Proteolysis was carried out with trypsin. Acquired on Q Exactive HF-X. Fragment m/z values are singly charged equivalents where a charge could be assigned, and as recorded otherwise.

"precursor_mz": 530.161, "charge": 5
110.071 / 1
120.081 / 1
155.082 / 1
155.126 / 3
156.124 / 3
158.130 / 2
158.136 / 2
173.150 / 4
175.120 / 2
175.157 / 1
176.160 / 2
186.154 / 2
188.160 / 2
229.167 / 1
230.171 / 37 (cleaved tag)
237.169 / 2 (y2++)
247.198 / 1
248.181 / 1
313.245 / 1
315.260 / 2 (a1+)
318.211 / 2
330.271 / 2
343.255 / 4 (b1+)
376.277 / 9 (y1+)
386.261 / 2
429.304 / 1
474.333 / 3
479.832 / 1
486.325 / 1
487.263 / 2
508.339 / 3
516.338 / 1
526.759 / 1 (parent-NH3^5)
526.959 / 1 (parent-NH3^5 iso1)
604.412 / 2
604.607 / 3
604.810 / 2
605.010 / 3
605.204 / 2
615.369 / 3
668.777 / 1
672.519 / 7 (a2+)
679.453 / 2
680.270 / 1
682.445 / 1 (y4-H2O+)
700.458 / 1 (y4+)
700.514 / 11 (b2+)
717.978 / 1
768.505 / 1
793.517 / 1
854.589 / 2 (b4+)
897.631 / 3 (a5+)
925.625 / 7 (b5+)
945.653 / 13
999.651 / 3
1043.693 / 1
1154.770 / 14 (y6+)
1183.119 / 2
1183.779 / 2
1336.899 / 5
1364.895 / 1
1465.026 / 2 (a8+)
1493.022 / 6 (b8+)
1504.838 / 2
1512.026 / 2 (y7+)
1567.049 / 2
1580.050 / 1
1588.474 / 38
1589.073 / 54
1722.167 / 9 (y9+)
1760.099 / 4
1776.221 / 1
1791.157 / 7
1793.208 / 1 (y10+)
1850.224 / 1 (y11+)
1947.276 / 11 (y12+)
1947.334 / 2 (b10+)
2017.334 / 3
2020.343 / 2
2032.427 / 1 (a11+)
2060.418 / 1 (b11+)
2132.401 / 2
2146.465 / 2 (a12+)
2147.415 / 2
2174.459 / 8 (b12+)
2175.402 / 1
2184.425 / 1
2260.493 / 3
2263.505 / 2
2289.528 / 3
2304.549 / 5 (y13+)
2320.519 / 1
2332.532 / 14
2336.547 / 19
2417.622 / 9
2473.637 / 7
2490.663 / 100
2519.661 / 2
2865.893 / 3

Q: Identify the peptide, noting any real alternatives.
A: (tmt)-LK(tmt)PGAPLK(tmt)PK(tmt)LNPK(tmt)
Certainty: 99%

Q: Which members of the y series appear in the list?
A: y1, y2, y4, y6, y7, y9, y10, y11, y12 and y13.